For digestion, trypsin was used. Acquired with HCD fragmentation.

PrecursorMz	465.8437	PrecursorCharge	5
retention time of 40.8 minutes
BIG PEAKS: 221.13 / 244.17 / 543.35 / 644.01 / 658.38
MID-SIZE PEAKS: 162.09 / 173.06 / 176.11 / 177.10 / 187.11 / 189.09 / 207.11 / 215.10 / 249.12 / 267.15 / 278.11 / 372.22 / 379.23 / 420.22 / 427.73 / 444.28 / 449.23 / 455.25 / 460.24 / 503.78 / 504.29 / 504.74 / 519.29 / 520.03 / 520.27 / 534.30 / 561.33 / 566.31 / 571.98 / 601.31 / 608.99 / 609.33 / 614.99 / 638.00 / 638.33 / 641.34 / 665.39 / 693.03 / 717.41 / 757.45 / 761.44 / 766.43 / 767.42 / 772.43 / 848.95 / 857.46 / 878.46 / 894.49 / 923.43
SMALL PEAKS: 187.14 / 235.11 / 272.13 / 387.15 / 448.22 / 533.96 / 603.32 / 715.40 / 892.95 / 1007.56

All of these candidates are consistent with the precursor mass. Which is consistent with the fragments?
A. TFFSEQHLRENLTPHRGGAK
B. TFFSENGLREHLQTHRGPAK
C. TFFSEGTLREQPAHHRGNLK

Select B (TFFSENGLREHLQTHRGPAK).

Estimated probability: 0.99
Peak annotations: 221.13 a2, 249.12 b2, 372.22 y4, 504.29 y9 2+, 533.96 y14 3+, 534.30 y14 3+ isotope, 571.98 y15 3+, 614.99 y16 3+, 644.01 y17 3+, 665.39 y6, 693.03 y18 3+, 715.40 y12 2+, 766.43 y7, 848.95 y15-NH3 2+, 857.46 y15 2+, 894.49 y8, 1007.56 y9